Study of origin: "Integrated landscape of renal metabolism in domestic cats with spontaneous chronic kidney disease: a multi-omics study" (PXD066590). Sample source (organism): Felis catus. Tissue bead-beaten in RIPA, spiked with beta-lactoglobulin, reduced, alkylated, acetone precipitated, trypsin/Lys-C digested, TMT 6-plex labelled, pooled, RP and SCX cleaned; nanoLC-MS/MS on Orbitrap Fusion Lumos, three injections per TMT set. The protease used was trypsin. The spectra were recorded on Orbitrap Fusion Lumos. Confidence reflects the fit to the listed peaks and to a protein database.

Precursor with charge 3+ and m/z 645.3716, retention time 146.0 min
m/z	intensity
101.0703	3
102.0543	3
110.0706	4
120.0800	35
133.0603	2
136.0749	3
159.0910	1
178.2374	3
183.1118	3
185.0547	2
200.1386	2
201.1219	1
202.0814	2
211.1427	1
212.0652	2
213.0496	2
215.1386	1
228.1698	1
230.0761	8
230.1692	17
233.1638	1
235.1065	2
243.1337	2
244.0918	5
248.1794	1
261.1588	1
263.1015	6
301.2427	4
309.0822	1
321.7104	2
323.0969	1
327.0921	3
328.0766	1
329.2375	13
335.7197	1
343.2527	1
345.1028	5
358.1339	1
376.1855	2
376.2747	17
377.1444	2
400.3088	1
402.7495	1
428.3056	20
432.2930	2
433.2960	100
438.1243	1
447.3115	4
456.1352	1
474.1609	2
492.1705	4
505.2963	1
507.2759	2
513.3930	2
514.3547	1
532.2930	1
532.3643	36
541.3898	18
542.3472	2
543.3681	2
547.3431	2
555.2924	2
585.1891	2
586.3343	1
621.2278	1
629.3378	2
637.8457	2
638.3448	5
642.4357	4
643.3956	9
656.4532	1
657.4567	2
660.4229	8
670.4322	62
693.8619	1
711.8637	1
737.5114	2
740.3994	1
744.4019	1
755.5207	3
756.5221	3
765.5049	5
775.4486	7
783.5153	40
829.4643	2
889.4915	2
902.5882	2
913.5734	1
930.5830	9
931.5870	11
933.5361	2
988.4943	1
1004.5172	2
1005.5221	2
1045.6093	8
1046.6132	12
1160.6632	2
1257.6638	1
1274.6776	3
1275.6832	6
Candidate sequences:
- [TMT6plex]-VVIELFDNDQVGK[TMT6plex] | 99%
PTMs: a TMT 6/10/11-plex tag on the N-terminus and a TMT 6/10/11-plex tag on K13; Molecular formula: C82[13C]8H146N18[15N]2O26; Calculated monoisotopic mass: 1933.0926 Da; Mass error: +0.2 ppm; Explained intensity: 79%; Cleavages seen: 12 of 12; Protein match: C2 domain-containing protein (MYOF, A0ABI7XJ63); Position in protein: 1211-1223; Protein's organism: Felis catus; Stretches of unproven order: none
Peak annotations: y1 376.2747, y2 433.2960, y3 532.3643, y4 660.4229, y5 775.4486, y6 889.4915, y7 1004.5172, b1 329.2375, b2 428.3056, b3 541.3898, b4 670.4322, b5 783.5153, b6 930.5830, b7 1045.6093, b9 1274.6776, y3-H2O 514.3547, y4-NH3 643.3956, b5-H2O 765.5049, b9-NH3 1257.6638, a1 301.2427, a2 400.3088, a3 513.3930, a4 642.4357, a5 755.5207, a6 902.5882, int. DN-CO 202.0814, int. IE-CO 215.1386, int. DN 230.0761, int. LF-CO 233.1638, int. FD-CO 235.1065, int. IE 243.1337, int. DQ 244.0918, int. LF 261.1588, int. FD 263.1015, int. DND 345.1028, int. NDQ 358.1339, int. LFD 376.1855, int. FDN 377.1444, int. FDND 492.1705, Q immonium 101.0703, E immonium 102.0543, F immonium 120.0800, intact tag 230.1692, y7 iso1 1005.5221